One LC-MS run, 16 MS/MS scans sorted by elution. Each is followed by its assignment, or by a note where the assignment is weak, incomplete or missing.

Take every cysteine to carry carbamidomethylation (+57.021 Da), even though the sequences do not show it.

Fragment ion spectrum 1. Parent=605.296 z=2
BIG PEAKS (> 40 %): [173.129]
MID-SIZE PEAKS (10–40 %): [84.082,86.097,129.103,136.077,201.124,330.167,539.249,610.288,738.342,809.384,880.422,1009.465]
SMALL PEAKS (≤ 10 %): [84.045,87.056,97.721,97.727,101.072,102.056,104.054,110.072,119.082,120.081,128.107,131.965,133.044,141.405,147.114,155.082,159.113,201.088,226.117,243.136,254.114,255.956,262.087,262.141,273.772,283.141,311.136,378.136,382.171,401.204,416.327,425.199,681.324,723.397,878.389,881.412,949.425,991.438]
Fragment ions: y(1) +K = 147.114, y(2) +D = 262.141, y(5) +GGY = 539.249, y(6) +A = 610.288, y(7) +A = 681.324, y(8) +G = 738.342, y(9) +A = 809.384, y(10) +A = 880.422, y(11) +E = 1009.465, b(2) +SI = 201.124, b(3) +E = 330.167, b(4) +A = 401.204, y(1)-H2O = 129.103, a(2) = 173.129, int EA = 201.088, int IE = 243.136, immonium E-H2O = 84.045, immonium K-NH3 = 84.082, immonium L/I = 86.097, immonium E = 102.056, immonium Y = 136.077
Matches:
1) SIEAAGAAGGYDK | high
Elemental formula: C51H80N14O20
Precursor neutral mass: 1208.577 Da
Peptide ends: one end was not made by the enzyme

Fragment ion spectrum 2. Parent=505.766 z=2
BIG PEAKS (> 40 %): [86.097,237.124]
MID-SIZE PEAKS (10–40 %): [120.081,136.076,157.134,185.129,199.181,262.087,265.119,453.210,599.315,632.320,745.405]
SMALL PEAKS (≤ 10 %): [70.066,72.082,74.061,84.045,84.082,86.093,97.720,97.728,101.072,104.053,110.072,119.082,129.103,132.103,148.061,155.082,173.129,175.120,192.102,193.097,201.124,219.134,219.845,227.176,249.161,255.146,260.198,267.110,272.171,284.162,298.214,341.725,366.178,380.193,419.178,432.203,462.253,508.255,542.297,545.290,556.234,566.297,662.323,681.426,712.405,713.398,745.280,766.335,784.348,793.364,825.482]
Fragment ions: y(1) +R = 175.120, y(2) +P = 272.171, y(3) +C = 432.203, y(4) +L = 545.290, y(5) +S = 632.320, y(6) +I = 745.405, b(2) +TY = 265.119, y(2)-NH3 = 255.146, a(1) = 74.061, a(2) = 237.124, int IS-CO = 173.129, int IS = 201.124, immonium P = 70.066, immonium L/I = 86.097, immonium Y = 136.076
Matches:
1) TYISLCPR as its M+1 isotope | high
Elemental formula: C44H72N12O13S
Precursor neutral mass: 1009.517 Da (M+1 peak)

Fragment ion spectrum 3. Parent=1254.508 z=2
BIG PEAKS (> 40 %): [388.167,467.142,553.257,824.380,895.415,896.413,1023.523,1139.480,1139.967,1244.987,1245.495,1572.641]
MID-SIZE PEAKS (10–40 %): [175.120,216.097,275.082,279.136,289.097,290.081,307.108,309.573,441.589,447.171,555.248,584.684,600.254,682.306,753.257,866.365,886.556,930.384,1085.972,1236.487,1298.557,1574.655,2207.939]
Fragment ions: y(1) +R = 175.120, y(4) +CFA = 553.257, y(5) +E = 682.306, y(7) +AA = 824.380, y(8) +A = 895.415, y(9) +K = 1023.523, y(11) +CD = 1298.557, y(13) +CN = 1572.641, p-NH3++ = 1244.987, int ICN = 388.167, y(8) 13C = 896.413, p-NH3++ 13C = 1245.495
Matches:
1) NDSCEQSICNCDKAAAECFAR as its M+2 isotope | fairly high
Elemental formula: C96H152N32O39S4
Precursor neutral mass: 2507.001 Da (M+2 peak)

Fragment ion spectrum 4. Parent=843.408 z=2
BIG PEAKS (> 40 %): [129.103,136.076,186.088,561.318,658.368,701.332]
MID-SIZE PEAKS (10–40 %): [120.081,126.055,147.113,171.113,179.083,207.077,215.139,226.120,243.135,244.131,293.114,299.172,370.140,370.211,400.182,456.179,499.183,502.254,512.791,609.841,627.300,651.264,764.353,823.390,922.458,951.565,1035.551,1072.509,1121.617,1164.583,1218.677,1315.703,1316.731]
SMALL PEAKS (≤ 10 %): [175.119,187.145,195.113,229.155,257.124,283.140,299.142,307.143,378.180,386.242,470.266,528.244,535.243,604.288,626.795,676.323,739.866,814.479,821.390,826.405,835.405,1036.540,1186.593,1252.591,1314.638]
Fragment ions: y(1) +R = 175.119, y(5) = 676.323, y(6) +F = 823.390, y(7) +V = 922.458, y(8) +I = 1035.551, y(9) +E = 1164.583, b(5) = 651.264, b(6) +I = 764.353, immonium F = 120.081, immonium Y = 136.076
Matches:
1) YDDKEIVFNCVQR | high
Elemental formula: C73H112N20O24S
Precursor neutral mass: 1684.801 Da
Peptide ends: one end was not made by the enzyme

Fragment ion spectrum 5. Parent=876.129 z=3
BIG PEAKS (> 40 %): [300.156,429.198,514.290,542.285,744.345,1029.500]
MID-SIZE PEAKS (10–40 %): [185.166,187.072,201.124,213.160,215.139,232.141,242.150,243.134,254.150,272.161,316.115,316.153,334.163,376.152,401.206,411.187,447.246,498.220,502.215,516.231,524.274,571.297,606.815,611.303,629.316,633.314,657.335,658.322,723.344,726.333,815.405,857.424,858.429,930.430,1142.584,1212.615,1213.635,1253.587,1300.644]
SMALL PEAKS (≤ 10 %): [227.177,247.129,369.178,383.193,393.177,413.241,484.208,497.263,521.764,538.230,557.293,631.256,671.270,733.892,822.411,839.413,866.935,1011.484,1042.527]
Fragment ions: y(2) +GR = 232.141, y(7) = 657.335, y(9) +GT = 815.405, y(10) +D = 930.430, y(11) +V = 1029.500, y(12) +I = 1142.584, y(14) +GT = 1300.644, b(2) +IV = 213.160, b(10) = 1042.527, b(10)++ = 521.764, b(11)++ +V = 571.297, b(12) +A = 1212.615, b(12)++ = 606.815, y(11)-H2O = 1011.484, a(2) = 185.166, int AIG = 242.150, int IGT-H2O = 254.150, int IGT = 272.161
Matches:
1) IVGGKEDNTQVAIGTIVDGTPAAADGR as its M+1 isotope | fairly high
Elemental formula: C110H185N33O41
Precursor neutral mass: 2625.365 Da (M+1 peak)

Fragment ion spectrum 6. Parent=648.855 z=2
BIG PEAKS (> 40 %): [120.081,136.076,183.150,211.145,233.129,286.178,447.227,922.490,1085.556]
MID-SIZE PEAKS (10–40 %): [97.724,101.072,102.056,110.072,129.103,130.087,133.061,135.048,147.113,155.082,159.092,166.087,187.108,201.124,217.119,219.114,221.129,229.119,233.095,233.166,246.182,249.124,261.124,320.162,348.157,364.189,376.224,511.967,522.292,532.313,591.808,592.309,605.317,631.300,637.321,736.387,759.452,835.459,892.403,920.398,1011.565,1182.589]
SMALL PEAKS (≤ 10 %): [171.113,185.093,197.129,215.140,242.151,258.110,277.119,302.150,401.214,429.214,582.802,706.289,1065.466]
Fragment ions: y(1) +K = 147.113, y(2) +V = 246.182, y(4) +FE = 522.292, y(5) +D = 637.321, y(6) +V = 736.387, y(7) +V = 835.459, y(8) +S = 922.490, y(9) +Y = 1085.556, y(10)++ +P = 591.808, b(2) +LP = 211.145, y(1)-H2O = 129.103, y(1)-NH3 = 130.087, y(10)-H2O++ = 582.802, a(2) = 183.150, int SVV = 286.178, int PYS = 348.157, int PYSV = 447.227, immonium E = 102.056, immonium F = 120.081, immonium Y = 136.076, y(10)++ 13C = 592.309
Matches:
1) LPYSVVDFEVK as its M+1 isotope | high
Elemental formula: C62H94N12O18
Precursor neutral mass: 1295.695 Da (M+1 peak)

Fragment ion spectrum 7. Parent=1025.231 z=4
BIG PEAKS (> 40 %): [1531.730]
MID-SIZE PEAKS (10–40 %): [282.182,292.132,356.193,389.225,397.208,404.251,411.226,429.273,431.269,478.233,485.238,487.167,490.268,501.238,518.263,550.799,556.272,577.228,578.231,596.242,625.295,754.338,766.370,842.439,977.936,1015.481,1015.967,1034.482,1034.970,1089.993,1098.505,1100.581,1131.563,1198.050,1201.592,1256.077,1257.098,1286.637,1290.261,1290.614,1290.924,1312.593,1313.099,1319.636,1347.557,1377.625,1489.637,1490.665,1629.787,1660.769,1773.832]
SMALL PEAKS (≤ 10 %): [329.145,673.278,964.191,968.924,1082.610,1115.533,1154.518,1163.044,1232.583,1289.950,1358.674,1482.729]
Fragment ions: y(3) +KEK = 404.251, y(9) = 1100.581, y(9)++ = 550.799, y(11) +GE = 1286.637, y(16)++ = 977.936, y(17)++ +L = 1034.482, y(18)++ +Q = 1098.505, y(20)++ +AQ = 1198.050, y(22)++ +ND = 1312.593, b(4) = 397.208, y(16)-H2O++ = 968.924, y(18)-NH3++ = 1089.993, b(26)-H2O++ = 1489.637, y(22)++ 13C = 1313.099
Matches:
1) DLPALEDKCTSLENDAQQLCSEYEGEPEEEIVKEK as its M+2 isotope | fairly high
Elemental formula: C171H271N43O69S2
Precursor neutral mass: 4096.895 Da (M+2 peak)

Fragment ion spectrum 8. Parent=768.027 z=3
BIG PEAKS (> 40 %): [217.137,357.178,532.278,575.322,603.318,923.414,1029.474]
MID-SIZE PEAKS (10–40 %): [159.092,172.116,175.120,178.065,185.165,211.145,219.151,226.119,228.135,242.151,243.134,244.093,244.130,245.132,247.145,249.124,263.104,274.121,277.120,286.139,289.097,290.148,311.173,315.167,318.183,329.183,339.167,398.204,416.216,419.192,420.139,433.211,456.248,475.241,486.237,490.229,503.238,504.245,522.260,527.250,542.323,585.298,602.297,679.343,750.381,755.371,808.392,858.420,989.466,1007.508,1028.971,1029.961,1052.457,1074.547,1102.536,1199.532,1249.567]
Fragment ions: y(1) +R = 175.120, y(2) +D = 290.148, y(3) +E = 419.192, y(4) +I = 532.278, y(5) +F = 679.343, y(6) +E = 808.392, y(7) +D = 923.414, y(8) +E = 1052.457, y(9) +F = 1199.532, y(17)++ = 1028.971, b(2) +ML = 245.132, b(9) = 989.466, b(10) +I = 1102.536, a(2) = 217.137, a(10) = 1074.547, int DGI = 286.139, int GIF = 318.183, int DGIF = 433.211, y(17)++ 13C = 1029.474
Matches:
1) MLPFRGDDGIFEDEFIEDR as its M+1 isotope | high
Elemental formula: C102H149N25O34S
Precursor neutral mass: 2301.059 Da (M+1 peak)

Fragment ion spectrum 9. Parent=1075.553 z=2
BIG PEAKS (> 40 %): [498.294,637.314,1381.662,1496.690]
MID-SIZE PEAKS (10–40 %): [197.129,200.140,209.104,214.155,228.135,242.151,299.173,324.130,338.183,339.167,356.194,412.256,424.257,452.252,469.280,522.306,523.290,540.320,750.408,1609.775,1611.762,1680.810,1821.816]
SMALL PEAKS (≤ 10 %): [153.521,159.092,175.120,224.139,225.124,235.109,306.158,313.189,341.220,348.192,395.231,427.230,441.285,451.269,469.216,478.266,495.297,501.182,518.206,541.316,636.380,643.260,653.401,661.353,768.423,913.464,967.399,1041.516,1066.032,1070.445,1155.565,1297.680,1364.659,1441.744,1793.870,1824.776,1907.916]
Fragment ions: y(1) +R = 175.120, y(2) +M = 306.158, y(5) +PAY = 637.314, y(6) +L = 750.408, y(7) +Y = 913.464, y(8) +Q = 1041.516, y(9) +N = 1155.565, y(11) +PE = 1381.662, y(12) +D = 1496.690, y(13) +I = 1609.775, y(14) +A = 1680.810, b(2) +QL = 242.151, b(3) +N = 356.194, b(4) +L = 469.280, b(5) +A = 540.320, b(6) +I = 653.401, b(7) +D = 768.423, b(2)-H2O = 224.139, b(2)-NH3 = 225.124, b(3)-H2O = 338.183, b(3)-NH3 = 339.167, b(4)-H2O = 451.269, b(4)-NH3 = 452.252, b(5)-H2O = 522.306, b(5)-NH3 = 523.290, b(6)-NH3 = 636.380, a(2) = 214.155, a(4) = 441.285, p-H2O++ = 1066.032, int LN-CO = 200.140, int LN = 228.135, int AY = 235.109, int NLA = 299.173, int LNL = 341.220, int LNLA = 412.256
Matches:
1) QLNLAIDPENQYLPAYMR as its M+1 isotope | high
Elemental formula: C96H149N25O29S
Precursor neutral mass: 2149.091 Da (M+1 peak)

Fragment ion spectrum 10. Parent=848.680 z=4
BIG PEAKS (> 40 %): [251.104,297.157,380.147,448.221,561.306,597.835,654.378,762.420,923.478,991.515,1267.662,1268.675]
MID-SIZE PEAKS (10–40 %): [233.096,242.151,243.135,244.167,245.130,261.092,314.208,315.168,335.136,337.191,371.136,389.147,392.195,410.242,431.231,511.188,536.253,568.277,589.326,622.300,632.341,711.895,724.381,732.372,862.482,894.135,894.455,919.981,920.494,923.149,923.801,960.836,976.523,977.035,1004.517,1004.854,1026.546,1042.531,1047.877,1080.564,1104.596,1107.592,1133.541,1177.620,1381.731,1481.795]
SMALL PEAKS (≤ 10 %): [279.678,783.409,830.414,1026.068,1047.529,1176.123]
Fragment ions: y(4)++ = 279.678, y(5)++ +D = 337.191, y(10)++ = 597.835, y(11)++ +L = 654.378, y(12)++ +D = 711.895, y(13)++ +T = 762.420, y(15)++ +SI = 862.482, y(16)++ +D = 919.981, y(17)++ +I = 976.523, y(18)++ +V = 1026.068, y(19)++ +Y = 1107.592, y(20)++ +H = 1176.123, y(24)+++ = 894.135, y(25)+++ +S = 923.149, y(26)+++ +L = 960.836, y(27)+++ +M = 1004.517, y(28)+++ +E = 1047.529, b(2) +SY = 251.104, b(3) +E = 380.147, b(4) +M = 511.188, y(10)-NH3 = 1177.620, y(10)-NH3++ = 589.326, b(2)-H2O = 233.096, int LSN-H2O = 297.157, int LSN = 315.168, y(25)+++ 13C = 923.478, y(27)+++ 13C = 1004.854
Matches:
1) SYEMLSNSGAHYVIDSITDLPPVIDDINRR as its M+1 isotope | fairly high
Elemental formula: C147H232N40O50S
Precursor neutral mass: 3390.691 Da (M+1 peak)

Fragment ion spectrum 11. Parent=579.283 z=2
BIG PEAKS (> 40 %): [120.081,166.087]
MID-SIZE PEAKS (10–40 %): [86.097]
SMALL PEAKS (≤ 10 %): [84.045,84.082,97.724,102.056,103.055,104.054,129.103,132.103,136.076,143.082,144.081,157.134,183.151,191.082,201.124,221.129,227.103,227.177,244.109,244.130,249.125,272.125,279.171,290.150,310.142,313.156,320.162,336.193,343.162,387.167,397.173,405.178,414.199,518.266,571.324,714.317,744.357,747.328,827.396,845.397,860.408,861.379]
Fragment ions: y(1) +F = 166.087, y(2) +F = 313.156, y(3) +T = 414.199, b(5) = 518.266, b(7) +PE = 744.357, b(8) +T = 845.397, b(8)-H2O = 827.396, a(2) = 183.151, int TF-CO = 221.129, int PE = 227.103, int TF = 249.125, int PGYS = 405.178, immonium E-H2O = 84.045, immonium L/I = 86.097, immonium E = 102.056, immonium F = 120.081, immonium Y = 136.076
Matches:
1) LPGYSPETFF | low
Precursor neutral mass: 1156.551 Da

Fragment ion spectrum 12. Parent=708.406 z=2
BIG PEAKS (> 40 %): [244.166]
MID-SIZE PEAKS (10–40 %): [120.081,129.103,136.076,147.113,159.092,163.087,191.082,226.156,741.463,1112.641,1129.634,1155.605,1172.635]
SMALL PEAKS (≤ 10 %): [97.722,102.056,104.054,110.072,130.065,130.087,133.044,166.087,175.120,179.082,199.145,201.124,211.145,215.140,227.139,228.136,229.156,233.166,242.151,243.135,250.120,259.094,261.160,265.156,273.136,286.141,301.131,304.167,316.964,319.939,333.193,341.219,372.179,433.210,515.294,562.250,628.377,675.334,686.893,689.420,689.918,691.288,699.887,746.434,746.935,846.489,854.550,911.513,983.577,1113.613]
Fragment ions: y(1) +K = 147.113, y(2) +P = 244.166, y(4) +RD = 515.294, y(5) +I = 628.377, y(6) +L = 741.463, y(7) +L = 854.550, y(9) +EE = 1112.641, b(1) +(carb)-F = 191.082, b(2) +I = 304.167, b(3) +E = 433.210, b(4) +E = 562.250, b(5) +L = 675.334, b(9) = 1172.635, y(1)-H2O = 129.103, y(1)-NH3 = 130.087, y(2)-H2O = 226.156, y(2)-NH3 = 227.139, b(9)-NH3 = 1155.605, a(1) = 163.087, p-NH3++ = 699.887, int IE-CO = 215.140, int IE = 243.135, int EE = 259.094, int IEE = 372.179, immonium E = 102.056, immonium F = 120.081
Matches:
1) (carb)-FIEELLIRDPK | fairly high
Elemental formula: C65H106N16O19
Precursor neutral mass: 1414.797 Da

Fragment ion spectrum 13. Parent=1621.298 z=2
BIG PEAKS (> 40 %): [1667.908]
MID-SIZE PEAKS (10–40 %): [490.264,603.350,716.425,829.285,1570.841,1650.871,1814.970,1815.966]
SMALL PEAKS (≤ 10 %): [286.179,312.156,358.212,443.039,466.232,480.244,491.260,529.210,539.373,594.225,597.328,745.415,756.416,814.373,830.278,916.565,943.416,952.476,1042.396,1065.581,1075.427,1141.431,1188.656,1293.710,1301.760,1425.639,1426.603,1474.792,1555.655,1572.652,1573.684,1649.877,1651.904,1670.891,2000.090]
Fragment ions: y(4) = 490.264, y(5) +I = 603.350, y(6) +I = 716.425, y(12) = 1188.656, y(13) +I = 1301.760, y(16) +PGD = 1570.841, y(17) +P = 1667.908, y(18) +F = 1814.970, b(7) = 829.285, b(14) = 1572.652, y(3)-H2O = 358.212, y(17)-H2O = 1649.877, y(17)-NH3 = 1650.871, b(5)-H2O = 594.225, int TAL = 286.179, int PDV = 312.156, int PPGDI = 480.244, int PDVTAL = 597.328, y(18) 13C = 1815.966
Matches:
1) AFDDYGCPDVTALFPPGDIGGASSLIINQTK as its M+2 isotope | fairly high
Elemental formula: C144H219N35O48S
Precursor neutral mass: 3240.581 Da (M+2 peak)

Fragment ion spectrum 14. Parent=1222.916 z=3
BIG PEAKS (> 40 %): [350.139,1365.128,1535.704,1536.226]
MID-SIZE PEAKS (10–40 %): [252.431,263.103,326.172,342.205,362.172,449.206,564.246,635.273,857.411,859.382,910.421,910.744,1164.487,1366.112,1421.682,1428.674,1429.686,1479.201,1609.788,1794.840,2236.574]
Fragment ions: y(3) +MAE = 350.139, y(4) +V = 449.206, b(8) = 859.382, b(17) = 1794.840, b(25)++ = 1365.128, b(26)++ +L = 1421.682, b(28)++ +ID = 1535.704, b(3)-H2O = 326.172, int DF = 263.103, int LID = 342.205, int DFV = 362.172
Matches:
1) ITEEEADAILAGHEDTVKGEVDYNELIDFVMAE as its M+1 isotope | low
Precursor neutral mass: 3665.726 Da (M+1 peak)

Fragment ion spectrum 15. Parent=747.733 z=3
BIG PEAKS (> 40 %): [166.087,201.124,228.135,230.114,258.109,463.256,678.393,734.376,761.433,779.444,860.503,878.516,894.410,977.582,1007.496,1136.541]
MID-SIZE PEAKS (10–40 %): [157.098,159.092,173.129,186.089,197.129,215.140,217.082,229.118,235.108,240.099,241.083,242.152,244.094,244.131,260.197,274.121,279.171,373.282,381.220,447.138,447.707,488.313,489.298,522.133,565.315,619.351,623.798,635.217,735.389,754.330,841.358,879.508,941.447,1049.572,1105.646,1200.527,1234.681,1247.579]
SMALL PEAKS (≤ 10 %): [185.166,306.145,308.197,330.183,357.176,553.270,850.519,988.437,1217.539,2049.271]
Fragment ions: no ion series assigned
Matches: unknown
Precursor neutral mass: 2240.177 Da

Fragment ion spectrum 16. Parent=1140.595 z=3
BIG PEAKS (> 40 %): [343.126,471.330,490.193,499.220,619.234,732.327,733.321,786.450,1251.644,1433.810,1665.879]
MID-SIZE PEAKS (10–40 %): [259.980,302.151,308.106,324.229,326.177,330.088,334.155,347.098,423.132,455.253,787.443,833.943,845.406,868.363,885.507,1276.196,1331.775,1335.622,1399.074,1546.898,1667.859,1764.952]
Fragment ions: y(8)++ = 455.253, y(12) = 1251.644, y(16) = 1665.879, y(17) +V = 1764.952, b(2) +FC = 308.106, b(3) +D = 423.132, b(7) = 868.363, int PGF = 302.151, int IPI = 324.229
Matches:
1) FCDAFNIPIITFVDVPGFLPGTSQEHGGIIR as its M+2 isotope | low
Precursor neutral mass: 3418.763 Da (M+2 peak)

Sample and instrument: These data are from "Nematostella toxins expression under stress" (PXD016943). The sample was taken from Nematostella vectensis. Three female polyps per tube frozen in liquid nitrogen, lysed in 8 M urea/400 mM ammonium bicarbonate, centrifuged, BCA assay; 10 µg protein analysed by LC-MS/MS on Q Exactive Plus, label-free quantification, technical triplicates. The digesting enzyme was trypsin. Fragment ions were generated by HCD.